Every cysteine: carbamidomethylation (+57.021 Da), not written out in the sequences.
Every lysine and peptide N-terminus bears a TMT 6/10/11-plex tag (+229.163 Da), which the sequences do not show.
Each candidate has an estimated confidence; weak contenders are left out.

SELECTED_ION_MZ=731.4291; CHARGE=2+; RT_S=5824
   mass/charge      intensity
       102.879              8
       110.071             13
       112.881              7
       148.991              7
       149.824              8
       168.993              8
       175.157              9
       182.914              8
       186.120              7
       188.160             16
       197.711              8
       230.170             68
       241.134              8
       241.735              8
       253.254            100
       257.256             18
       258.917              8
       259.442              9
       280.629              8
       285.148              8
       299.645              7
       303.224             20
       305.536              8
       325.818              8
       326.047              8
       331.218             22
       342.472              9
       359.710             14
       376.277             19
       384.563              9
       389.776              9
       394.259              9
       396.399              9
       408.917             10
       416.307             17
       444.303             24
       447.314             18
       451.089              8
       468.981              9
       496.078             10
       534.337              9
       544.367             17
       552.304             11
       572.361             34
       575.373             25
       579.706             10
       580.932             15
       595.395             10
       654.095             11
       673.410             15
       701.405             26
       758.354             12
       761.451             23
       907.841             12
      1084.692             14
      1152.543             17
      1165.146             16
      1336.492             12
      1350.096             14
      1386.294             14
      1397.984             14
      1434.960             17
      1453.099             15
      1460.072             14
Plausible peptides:
1) TIQEWQAK [firm]
Modified residues: only the fixed ones; Error: +3.0 ppm; Matched intensity: 34%; Order not shown by the fragments: none
Fragment assignments: 230.170: tag ion; 303.224: a1; 331.218: b1; 376.277: y1; 416.307: a2; 444.303: b2; 447.314: y2; 544.367: a3; 572.361: b3; 575.373: y3; 673.410: a4; 701.405: b4; 761.451: y4

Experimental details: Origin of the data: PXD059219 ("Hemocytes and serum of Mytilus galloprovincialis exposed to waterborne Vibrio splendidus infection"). Organism(s): Mytilus galloprovincialis. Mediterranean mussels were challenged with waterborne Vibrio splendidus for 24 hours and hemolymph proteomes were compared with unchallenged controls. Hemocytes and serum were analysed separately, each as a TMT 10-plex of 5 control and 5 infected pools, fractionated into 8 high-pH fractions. The peptides come from proteins digested with trypsin. Spectra were acquired on LTQ Orbitrap Elite.